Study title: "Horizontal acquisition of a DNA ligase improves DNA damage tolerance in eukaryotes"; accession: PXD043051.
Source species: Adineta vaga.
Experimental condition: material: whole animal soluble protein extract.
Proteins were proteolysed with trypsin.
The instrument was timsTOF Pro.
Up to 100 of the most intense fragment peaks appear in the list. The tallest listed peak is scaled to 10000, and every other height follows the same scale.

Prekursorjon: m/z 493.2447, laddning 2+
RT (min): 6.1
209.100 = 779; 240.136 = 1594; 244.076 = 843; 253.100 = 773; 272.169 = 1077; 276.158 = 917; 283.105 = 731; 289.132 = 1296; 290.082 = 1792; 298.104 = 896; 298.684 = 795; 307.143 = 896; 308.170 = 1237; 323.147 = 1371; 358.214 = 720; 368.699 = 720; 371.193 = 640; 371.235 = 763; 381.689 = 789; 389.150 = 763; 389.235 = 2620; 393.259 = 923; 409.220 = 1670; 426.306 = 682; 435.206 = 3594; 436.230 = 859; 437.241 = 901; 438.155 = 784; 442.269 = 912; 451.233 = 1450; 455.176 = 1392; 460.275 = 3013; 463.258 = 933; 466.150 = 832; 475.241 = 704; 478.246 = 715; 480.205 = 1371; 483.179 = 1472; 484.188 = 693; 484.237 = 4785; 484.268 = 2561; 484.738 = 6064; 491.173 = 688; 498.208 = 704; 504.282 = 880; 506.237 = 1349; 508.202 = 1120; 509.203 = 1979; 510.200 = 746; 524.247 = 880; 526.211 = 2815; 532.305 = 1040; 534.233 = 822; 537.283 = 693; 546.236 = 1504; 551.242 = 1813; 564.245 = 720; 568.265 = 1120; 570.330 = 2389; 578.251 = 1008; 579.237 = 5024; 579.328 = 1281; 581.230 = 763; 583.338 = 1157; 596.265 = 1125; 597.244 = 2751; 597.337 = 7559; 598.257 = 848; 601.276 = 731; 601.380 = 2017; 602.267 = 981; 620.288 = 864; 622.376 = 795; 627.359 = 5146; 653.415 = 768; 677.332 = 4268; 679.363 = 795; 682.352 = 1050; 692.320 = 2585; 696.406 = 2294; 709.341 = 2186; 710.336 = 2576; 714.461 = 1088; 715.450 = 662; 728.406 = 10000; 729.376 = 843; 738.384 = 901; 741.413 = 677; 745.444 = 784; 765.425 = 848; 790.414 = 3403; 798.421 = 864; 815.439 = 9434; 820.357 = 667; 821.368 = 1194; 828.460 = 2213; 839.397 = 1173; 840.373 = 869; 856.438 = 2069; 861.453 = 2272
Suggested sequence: EC[+57.0215]VHALEK
Probability correct: 0.99
Could also be: none in contention
PTMs: carbamidomethylation on C2; Theoretical neutral mass: 984.4699 Da; Mass error: +5.0 ppm; Bonds covered: 6 of 7; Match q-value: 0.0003; Order taken from the database: E7-K8
Peak assignments: y(5) (597.34), p-NH3++ (484.74), b(5)-H2O (579.24), p-H2O++ (484.24), y(4) (460.28), b(4) (526.21), b(5) (597.24), y(3) (389.24), b(6)-H2O (692.32), b(6) (710.34), y(6) (696.41), y(7) (856.44), b(2) (290.08), int(HALE) (451.23), y(5)-H2O (579.33), b(7)-H2O (821.37), y(7)-NH3 (839.40), b(4)-H2O (508.20), y(2) (276.16), y(4)-H2O (442.27), y(3)-H2O (371.24), b(3) (389.15)